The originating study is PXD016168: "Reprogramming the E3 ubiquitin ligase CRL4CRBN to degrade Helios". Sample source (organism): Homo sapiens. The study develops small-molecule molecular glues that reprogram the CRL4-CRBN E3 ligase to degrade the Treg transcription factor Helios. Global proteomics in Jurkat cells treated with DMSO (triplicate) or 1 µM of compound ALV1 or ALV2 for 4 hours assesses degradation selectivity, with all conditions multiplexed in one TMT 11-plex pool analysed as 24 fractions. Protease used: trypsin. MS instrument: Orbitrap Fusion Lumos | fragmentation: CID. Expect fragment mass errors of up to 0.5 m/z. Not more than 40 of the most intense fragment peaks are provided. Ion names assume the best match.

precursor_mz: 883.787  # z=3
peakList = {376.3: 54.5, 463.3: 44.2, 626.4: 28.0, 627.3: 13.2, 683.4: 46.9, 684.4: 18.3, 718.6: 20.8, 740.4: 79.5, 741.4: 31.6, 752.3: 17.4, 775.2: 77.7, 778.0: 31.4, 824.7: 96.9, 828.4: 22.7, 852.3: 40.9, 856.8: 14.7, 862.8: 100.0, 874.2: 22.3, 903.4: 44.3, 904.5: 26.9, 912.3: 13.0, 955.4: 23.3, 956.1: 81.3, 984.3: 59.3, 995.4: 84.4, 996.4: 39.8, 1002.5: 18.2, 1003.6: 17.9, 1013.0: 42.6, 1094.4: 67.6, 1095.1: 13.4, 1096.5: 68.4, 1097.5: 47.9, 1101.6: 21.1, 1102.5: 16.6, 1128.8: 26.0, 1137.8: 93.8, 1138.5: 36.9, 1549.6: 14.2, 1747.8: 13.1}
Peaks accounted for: 376.3 y1 | 463.3 y2 | 626.4 y3 | 683.4 y4 | 740.4 y5 | 903.4 y6 | 1002.5 y7 | 1101.6 y8 | 828.4 y14++ | 1138.5 y19++ | 995.4 b7 | 1096.5 b8 | 718.6 b12++ | 775.2 b13++ | 824.7 b14++ | 874.2 b15++ | 955.4 b16++ | 984.3 b17++ | 1094.4 b19++ | 1137.8 b20++ | 1128.8 b20-H2O++ | 912.3 y16-H2O++ or y16-NH3++ | 627.3 y3 iso1 | 684.4 y4 iso1 | 741.4 y5 iso1 | 904.5 y6 iso1 | 996.4 b7 iso1 | 1097.5 b8 iso1 | 1102.5 y8 iso1
Putative IDs: {"(tmt)-SGC(cam)QM(ox)SVTPQGGIVVYGGYSK(tmt)": "99%"}
PTMs: a TMT 6/10/11-plex tag on the N-terminus, carbamidomethylation on C3, oxidation on M5 and a TMT 6/10/11-plex tag on K21; Measured neutral mass: 2648.339 Da; Order taken from the database: S1-G2, C3-V7, P9-G12